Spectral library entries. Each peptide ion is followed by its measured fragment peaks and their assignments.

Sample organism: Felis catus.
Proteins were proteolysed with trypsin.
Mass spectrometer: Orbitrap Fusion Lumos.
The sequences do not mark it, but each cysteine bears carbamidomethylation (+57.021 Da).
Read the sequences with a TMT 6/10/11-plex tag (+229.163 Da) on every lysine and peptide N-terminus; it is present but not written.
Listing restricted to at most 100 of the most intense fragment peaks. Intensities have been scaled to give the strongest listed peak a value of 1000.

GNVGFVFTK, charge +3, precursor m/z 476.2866
(1345.311,19)
(1231.979,19)
(1198.757,23)
(899.664,20)
(880.449,159)
(852.457,49)
(823.429,125)
(803.460,53) = b6
(795.435,48)
(790.381,48)
(775.465,31) = a6
(723.456,33) = y4
(712.397,130)
(704.393,318) = b5
(695.372,562)
(694.386,27)
(676.397,184) = a5
(667.377,27)
(655.377,49)
(651.375,22)
(638.350,998)
(624.392,216) = y3
(610.355,351)
(606.381,50) = y3-H2O
(599.371,27)
(581.368,19)
(557.324,363) = b4
(504.245,33)
(500.302,67) = b3
(491.281,1000)
(489.360,42)
(488.817,19)
(487.305,32)
(473.328,23)
(463.286,27)
(459.167,26)
(448.313,63)
(448.280,28)
(440.729,248)
(434.260,114)
(433.296,28)
(432.322,18)
(431.724,48)
(415.282,28)
(406.265,32)
(403.213,73)
(401.234,80) = b2
(377.239,29)
(376.276,221) = y1
(361.240,21)
(348.189,162) = internal-VFT
(347.696,58)
(345.197,20)
(344.213,42)
(339.700,22)
(333.155,22)
(329.238,300)
(319.678,86)
(305.681,35)
(301.243,58)
(287.191,56) = b1
(250.655,25)
(243.108,40)
(234.092,20)
(230.170,189) = cleaved tag
(227.153,24)
(226.082,49)
(225.098,28)
(222.123,19)
(219.149,39)
(215.113,18)
(212.103,20)
(205.097,20)
(198.086,21)
(187.071,23)
(186.087,241)
(186.080,19)
(175.155,17)
(175.119,18)
(173.755,17)
(169.061,36)
(168.077,21)
(158.092,35)
(143.108,12)
(141.066,39)
(136.075,21)
(133.043,19)
(132.622,15)
(120.080,765) = immonium F
(110.071,38)
(106.838,12)
(106.647,11)
(104.225,13)
(101.074,25)
(101.071,106)
Confidence: near certain, 99%